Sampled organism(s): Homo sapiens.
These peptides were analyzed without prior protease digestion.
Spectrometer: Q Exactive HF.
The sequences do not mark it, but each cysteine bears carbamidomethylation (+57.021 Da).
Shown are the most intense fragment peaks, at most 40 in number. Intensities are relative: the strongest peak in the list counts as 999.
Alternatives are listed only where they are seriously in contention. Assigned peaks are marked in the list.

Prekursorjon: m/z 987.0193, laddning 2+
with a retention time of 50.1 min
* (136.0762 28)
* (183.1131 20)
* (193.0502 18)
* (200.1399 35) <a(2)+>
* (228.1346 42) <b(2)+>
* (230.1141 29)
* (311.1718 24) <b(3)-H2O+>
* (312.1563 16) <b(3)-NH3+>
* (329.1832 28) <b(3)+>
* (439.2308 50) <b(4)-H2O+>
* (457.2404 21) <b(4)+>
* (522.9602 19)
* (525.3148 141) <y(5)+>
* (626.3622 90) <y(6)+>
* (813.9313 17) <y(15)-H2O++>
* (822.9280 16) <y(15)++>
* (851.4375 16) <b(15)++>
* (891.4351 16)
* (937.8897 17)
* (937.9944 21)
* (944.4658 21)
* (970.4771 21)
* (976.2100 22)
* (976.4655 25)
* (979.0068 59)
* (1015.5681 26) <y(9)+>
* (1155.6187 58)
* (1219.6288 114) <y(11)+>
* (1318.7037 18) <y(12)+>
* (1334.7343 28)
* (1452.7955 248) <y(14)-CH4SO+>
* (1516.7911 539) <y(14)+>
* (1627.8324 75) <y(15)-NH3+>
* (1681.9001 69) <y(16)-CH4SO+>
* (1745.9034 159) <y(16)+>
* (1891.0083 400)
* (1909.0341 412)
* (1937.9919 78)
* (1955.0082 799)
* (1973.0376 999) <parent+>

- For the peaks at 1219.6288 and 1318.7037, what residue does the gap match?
  The gap equals 99.0749 and corresponds to valine (V), which has a residue mass of 99.0684.

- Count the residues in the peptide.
  Peptide length = 18 residues.

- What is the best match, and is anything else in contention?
  QVTQPTVGM(ox)NFKTPRGPV 99%

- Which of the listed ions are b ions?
  b2, b3, b4 and b15.

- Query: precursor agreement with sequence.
  The mass error is +2.0 ppm, as the calculated m/z is 987.0173.

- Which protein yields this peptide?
  Small ribosomal subunit protein eS17 (RPS17, P08708), residues 118 to 135.